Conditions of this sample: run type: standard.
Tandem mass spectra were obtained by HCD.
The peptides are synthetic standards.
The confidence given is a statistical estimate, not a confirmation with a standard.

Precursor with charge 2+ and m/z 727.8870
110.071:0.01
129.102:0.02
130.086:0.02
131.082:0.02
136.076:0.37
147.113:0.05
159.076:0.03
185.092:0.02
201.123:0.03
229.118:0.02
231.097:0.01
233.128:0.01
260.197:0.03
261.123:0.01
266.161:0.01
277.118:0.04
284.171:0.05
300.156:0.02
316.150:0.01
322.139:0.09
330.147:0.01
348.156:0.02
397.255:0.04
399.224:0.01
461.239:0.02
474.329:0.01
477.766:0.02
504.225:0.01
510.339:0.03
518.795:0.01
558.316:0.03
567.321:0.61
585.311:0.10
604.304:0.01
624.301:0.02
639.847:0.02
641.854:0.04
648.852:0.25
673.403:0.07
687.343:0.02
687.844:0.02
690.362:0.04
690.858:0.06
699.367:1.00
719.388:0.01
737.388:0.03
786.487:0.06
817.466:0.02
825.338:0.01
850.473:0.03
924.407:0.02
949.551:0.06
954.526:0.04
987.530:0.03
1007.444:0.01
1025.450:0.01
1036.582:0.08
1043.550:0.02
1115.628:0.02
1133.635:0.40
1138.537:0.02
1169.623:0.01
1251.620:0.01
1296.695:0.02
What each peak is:
m/z 147.113: y1
m/z 284.171: y2
m/z 397.255: y3
m/z 510.339: y4
m/z 673.403: y5
m/z 786.487: y6
m/z 949.551: y7
m/z 1036.582: y8
m/z 518.795: y8²⁺
m/z 1133.635: y9
m/z 567.321: y9²⁺
m/z 1296.695: y10
m/z 648.852: y10²⁺
m/z 159.076: b2
m/z 322.139: b3
m/z 129.102: y1-H2O
m/z 130.086: y1-NH3
m/z 266.161: y2-H2O
m/z 1115.628: y9-H2O
m/z 558.316: y9-H2O²⁺
m/z 639.847: y10-H2O²⁺
m/z 131.082: a2
m/z 185.092: int(PS)
m/z 233.128: int(YP-CO)
m/z 261.123: int(YP)
m/z 330.147: int(YPS-H2O)
m/z 348.156: int(YPS)
m/z 461.239: int(PSYL)
m/z 624.301: int(PSYLY)
m/z 737.388: int(PSYLYI)
m/z 110.071: imm(H)
m/z 136.076: imm(Y)
Sequence: SAYPSYLYIIHK
Estimated confidence: high, 99%
Other candidates: nothing close
PTMs: none | Chemical formula: C71H103N15O18 | Precursor mass error: -0.8 ppm | Bonds covered: 10 of 11 | Measured neutral mass: 1453.759 Da